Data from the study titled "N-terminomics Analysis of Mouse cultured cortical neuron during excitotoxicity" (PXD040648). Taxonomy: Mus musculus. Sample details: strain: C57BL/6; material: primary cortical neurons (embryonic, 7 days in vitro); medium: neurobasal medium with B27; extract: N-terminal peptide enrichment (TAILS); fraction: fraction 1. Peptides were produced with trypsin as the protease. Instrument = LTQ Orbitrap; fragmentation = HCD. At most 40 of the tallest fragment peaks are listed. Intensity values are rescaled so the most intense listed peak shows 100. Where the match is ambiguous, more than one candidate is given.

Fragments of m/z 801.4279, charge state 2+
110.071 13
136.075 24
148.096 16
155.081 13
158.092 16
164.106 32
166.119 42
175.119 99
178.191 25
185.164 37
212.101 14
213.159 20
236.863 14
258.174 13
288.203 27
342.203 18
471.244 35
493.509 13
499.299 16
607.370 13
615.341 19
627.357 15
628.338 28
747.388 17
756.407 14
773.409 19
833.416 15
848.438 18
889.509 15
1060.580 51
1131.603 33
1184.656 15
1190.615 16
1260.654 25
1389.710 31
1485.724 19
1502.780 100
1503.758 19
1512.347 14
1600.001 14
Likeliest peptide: [Dimethyl]-ALEEAGNSGILSLSGR [40%]
Assignments: 1502.780 = y15, 175.119 = y1, 1060.580 = y11, 185.164 = a2, 471.244 = b4, 1131.603 = y12, 1389.710 = y14, 1260.654 = y13, 213.159 = b2, 615.341 = y6-NH3, 342.203 = b3, 158.092 = y1-NH3, 889.509 = y9